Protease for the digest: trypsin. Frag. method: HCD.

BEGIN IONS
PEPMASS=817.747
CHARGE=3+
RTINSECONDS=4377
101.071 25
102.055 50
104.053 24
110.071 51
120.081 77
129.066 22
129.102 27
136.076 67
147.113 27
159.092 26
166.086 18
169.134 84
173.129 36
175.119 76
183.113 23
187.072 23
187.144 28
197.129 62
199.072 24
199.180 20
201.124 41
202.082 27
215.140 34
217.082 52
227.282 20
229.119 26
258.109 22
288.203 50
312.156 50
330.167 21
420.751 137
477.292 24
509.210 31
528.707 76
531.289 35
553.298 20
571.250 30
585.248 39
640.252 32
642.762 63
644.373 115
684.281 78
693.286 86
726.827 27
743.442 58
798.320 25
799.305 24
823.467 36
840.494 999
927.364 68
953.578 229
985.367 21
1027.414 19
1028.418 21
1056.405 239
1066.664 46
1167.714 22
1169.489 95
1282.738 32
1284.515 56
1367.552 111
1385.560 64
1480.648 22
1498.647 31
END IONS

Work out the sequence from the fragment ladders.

Charge 3+ and m/z 817.747 put the neutral mass of the precursor at 2450.219 Da.

Beginning at water plus a proton (19.018), read the y ions from the C-terminus:
y1 175.119: +156.101 = R
y2 288.203: +113.084 = L/I
y4 531.289: +243.086 = maybe D + Q, or E + N, or G + W; order not shown
y5 644.373: +113.084 = L/I
y6 743.442: +99.069 = V
y7 840.494: +97.052 = P
y8 953.578: +113.084 = L/I
y9 1066.664: +113.086 = L/I
y10 1167.714: +101.050 = T
y11 1282.738: +115.024 = D
How far from the last y ion to MH+? 1168.49 = a gap, left open

b ladder from the N-terminus, baseline proton = 1.007:
b(n) 129.066: +128.059 = maybe Q, or A + G; order not shown
b(n) 258.109: +129.043 = E
b(n) 509.210: +251.101 = maybe H + N; order not shown
b(n) 640.252: +131.042 = M
b(n) 798.320: +158.068 = maybe A + S, or G + T; order not shown
b(n) 927.364: +129.044 = E
b(n) 1056.405: +129.041 = E
b(n) 1169.489: +113.084 = L/I
b(n) 1284.515: +115.026 = D
b(n) 1385.560: +101.045 = T
b(n) 1498.647: +113.087 = L/I

Putting the steps together: [128.059]E[251.101]M[158.068]EELDTLLPVL[243.086]LR. This is not a full sequence. Each L may be isoleucine.

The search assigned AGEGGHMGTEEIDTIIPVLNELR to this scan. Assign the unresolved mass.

128.059: AG, 128.059 by calculation
251.101: GGH, 251.102 by calculation
158.068: GT, 158.069 by calculation
243.086: NE, 243.086 by calculation
The peptide's calculated mass is 2450.211 Da.

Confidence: very strong, 99%
Matched peaks: 840.494 y7 | 1056.405 b11 | 953.578 y8 | 420.751 y7^2 | 644.373 y5 | 1367.552 b14-H2O | 1169.489 b12 | 693.286 b14^2 | 169.134 internal PV-CO | 684.281 b14-H2O^2 | 175.119 y1 | 528.707 b11^2 | 927.364 b10 | 1385.560 b14 | 642.762 b13^2 | 197.129 internal PV | 743.442 y6 | 1284.515 b13 | 217.082 internal DT | 110.071 H immonium | 288.203 y2 | 102.055 E immonium | 312.156 internal IDT-H2O | 1066.664 y9 | 201.124 internal ID-CO | 585.248 b12^2 | 823.467 y7-NH3 | 531.289 y4 | 215.140 internal TI | 1282.738 y11 | 640.252 b7 | 509.210 b6 | 1498.647 b15 | 187.144 internal TI-CO | 229.119 internal ID | 101.071 a2 | 798.320 b9 | 199.072 internal DT-H2O | 477.292 y8^2 | 104.053 M immonium | 187.072 internal GE | 1480.648 b15-H2O | 129.066 b2 | 1167.714 y10 | 258.109 b3 | 330.167 internal IDT | 1028.418 a11 | 553.298 internal PVLNE